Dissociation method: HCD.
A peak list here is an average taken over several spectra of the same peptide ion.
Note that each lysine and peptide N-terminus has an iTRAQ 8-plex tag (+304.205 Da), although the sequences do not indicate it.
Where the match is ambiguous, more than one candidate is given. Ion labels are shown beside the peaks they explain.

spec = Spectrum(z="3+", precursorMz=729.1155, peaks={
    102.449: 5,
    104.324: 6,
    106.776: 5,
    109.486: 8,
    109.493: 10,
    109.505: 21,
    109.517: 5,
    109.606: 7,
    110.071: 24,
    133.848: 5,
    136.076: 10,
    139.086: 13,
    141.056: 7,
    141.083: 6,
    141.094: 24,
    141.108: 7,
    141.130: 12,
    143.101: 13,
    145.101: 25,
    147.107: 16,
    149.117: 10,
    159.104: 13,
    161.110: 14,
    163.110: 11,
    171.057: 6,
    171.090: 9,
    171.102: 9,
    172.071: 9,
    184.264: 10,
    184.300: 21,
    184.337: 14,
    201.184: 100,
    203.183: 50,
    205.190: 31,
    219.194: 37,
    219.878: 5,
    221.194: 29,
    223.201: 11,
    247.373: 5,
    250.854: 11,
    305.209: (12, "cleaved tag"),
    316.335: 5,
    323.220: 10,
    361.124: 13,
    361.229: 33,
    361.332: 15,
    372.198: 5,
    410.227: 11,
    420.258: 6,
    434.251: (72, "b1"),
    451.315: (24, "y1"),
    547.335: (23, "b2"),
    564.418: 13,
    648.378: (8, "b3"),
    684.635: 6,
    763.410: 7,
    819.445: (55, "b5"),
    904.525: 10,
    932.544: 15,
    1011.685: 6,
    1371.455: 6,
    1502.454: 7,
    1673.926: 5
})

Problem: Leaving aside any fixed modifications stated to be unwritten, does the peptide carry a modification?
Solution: No, nothing to report.

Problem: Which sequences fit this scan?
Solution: ELTNGILEAGKK, probability 99%

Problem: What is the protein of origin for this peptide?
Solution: Glutamate-1-semialdehyde 2,1-aminomutase 1, chloroplastic (GSA1, P42799), residues 379 to 390; the same sequence is also encoded elsewhere (other genes: 1).

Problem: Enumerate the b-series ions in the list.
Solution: b1, b2, b3 and b5.